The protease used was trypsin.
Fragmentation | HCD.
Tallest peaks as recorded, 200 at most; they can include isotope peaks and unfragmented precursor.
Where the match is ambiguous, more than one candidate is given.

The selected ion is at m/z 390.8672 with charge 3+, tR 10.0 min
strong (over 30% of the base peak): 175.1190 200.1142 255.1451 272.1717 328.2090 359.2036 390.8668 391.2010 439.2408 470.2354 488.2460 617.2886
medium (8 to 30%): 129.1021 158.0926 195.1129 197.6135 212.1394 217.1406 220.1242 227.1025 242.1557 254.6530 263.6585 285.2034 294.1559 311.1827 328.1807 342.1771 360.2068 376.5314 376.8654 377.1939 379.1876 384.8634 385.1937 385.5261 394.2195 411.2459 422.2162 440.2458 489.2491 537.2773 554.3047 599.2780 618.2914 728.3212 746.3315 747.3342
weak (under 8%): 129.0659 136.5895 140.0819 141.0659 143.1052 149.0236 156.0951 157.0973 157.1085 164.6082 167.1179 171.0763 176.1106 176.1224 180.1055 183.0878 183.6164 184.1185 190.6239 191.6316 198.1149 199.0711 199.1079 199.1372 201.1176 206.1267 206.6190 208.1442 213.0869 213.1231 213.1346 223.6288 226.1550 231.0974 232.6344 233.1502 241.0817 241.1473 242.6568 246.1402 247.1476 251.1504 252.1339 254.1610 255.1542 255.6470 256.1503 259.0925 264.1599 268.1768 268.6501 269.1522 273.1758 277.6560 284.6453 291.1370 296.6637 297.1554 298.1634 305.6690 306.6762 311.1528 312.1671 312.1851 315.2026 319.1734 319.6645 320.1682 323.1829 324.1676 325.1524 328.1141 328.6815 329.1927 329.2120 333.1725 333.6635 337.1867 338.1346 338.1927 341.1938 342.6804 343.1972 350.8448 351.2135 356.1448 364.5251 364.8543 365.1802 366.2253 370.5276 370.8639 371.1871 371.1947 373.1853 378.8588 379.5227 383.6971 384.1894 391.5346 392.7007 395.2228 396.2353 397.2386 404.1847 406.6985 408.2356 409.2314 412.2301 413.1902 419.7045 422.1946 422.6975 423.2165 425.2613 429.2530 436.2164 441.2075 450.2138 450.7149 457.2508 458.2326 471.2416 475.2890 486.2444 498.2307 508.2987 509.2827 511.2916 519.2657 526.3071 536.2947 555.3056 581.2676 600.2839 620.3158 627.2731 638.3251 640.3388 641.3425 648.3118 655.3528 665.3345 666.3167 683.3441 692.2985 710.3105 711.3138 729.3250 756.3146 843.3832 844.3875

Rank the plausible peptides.
1) (+43.01)-RKPEEESPR (99%)

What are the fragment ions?
136.59: y2^2 | 156.10: b2-17^2 | 157.11: y1-18 | 158.09: y1-17 | 164.61: b2^2 | 175.12: y1 | 176.12: y1 13C | 180.11: y3^2 | 199.11: int. PE-28 | 200.11: b1 | 201.12: b1 13C | 213.13: b3^2 | 226.16: int. KP | 227.10: int. PE | 231.10: int. EE-28 | 241.08: int. EE-18 | 254.16: y2-18 | 255.15: y2-17 | 256.15: y2-17 13C | 259.09: int. EE | 268.65: b4-18^2 | 269.15: b4-18^2 13C | 272.17: y2 | 273.18: y2 13C | 277.66: b4^2 | 311.18: b2-17 | 312.19: b2-17 13C | 328.21: b2 | 329.21: b2 13C | 333.17: b5-18^2 | 333.66: b5-17^2 | 338.13: int. PEE-18 | 341.19: y3-18 | 342.18: b5^2 | 342.68: b5^2 13C | 356.14: int. PEE | 359.20: y3 | 360.21: y3 13C | 384.86: prec-18^3 | 390.87: prec^3 | 391.20: prec^3 13C | 391.53: prec^3 13C2 | 406.70: b6^2 | 408.24: b3-17 | 413.19: y7-18^2 | 422.19: y7^2 | 422.70: y7^2 13C | 425.26: b3 | 441.21: b7-18^2 | 450.21: b7^2 | 450.71: b7^2 13C | 470.24: y4-18 | 471.24: y4-18 13C | 486.24: y8^2 | 488.25: y4 | 489.25: y4 13C | 526.31: a4 | 536.29: b4-18 | 537.28: b4-17 | 554.30: b4 | 555.31: b4 13C | 599.28: y5-18 | 600.28: y5-18 13C | 617.29: y5 | 618.29: y5 13C | 655.35: a5 | 665.33: b5-18 | 666.32: b5-17 | 683.34: b5 | 728.32: y6-18 | 729.33: y6-18 13C | 746.33: y6 | 747.33: y6 13C | 843.38: y7 | 844.39: y7 13C